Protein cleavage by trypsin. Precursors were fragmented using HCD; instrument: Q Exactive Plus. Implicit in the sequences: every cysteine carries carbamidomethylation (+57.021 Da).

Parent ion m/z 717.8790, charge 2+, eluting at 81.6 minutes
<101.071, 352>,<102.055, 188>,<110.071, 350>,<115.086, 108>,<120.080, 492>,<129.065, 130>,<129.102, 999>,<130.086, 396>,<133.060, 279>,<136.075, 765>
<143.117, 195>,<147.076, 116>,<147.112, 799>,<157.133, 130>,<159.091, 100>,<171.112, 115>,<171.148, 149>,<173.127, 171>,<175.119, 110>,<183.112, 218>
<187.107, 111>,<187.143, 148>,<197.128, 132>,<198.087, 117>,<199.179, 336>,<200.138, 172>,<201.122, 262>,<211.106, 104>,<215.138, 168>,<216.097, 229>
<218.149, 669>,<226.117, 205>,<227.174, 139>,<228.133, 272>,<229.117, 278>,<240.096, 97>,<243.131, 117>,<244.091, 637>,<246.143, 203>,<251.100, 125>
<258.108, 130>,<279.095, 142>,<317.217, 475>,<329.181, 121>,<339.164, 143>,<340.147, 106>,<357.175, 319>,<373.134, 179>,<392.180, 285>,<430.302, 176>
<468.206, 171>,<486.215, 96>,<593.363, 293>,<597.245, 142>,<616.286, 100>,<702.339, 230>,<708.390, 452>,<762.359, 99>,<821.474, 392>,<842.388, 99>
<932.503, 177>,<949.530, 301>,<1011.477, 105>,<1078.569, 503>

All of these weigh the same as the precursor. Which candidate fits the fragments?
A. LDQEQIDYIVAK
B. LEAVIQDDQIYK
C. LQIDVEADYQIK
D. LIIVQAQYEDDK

Chosen: A (LDQEQIDYIVAK).

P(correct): 99%
Annotated peaks: {"101.071": "immonium Q", "102.055": "immonium E", "129.102": "y1-H2O+", "130.086": "y1-NH3+", "136.075": "immonium Y", "143.117": "int(VA-CO)", "147.112": "y1+", "171.112": "int(VA)", "200.138": "y2-H2O+", "201.122": "a2+", "211.106": "b2-H2O+", "216.097": "int(DQ-CO)", "218.149": "y2+", "229.117": "b2+", "240.096": "int(QE-H2O)", "244.091": "int(DQ)", "251.100": "int(DY-CO)", "258.108": "int(QE)", "279.095": "int(DY)", "317.217": "y3+", "329.181": "a3+", "339.164": "b3-H2O+", "340.147": "b3-NH3+", "357.175": "b3+", "373.134": "int(DQE)", "392.180": "int(IDY)", "430.302": "y4+", "468.206": "b4-H2O+", "486.215": "b4+", "593.363": "y5+", "597.245": "b5-NH3+", "708.390": "y6+", "821.474": "y7+", "842.388": "b7+", "932.503": "y8-NH3+", "949.530": "y8+", "1078.569": "y9+"}